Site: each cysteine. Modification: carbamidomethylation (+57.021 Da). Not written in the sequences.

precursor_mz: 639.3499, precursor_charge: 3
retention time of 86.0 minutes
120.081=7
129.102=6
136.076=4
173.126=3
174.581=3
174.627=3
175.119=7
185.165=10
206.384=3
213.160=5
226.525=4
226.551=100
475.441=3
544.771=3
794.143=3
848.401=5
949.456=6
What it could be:
* LVELISALQTSQETLDR | fairly high, 90%
PTMs: none | Elemental formula: C82H142N22O30 | Calculated monoisotopic mass: 1915.0262 Da | Precursor mass error: +0.9 ppm | Bonds covered: 4 of 16 | Residues whose order the peaks leave open: L1-V2, E3-Q9, S11-D16
Assigned peaks: 175.119 y1, 848.401 y7, 949.456 y8, 213.160 b2, 185.165 a2

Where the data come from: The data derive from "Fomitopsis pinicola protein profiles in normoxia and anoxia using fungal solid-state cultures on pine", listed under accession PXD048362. Sampled organism(s): Fomitopsis pinicola. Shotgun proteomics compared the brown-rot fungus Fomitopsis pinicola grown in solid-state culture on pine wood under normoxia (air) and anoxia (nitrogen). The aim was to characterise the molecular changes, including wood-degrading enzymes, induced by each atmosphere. The enzyme used for digestion was trypsin. Instrument = Orbitrap Exploris 480.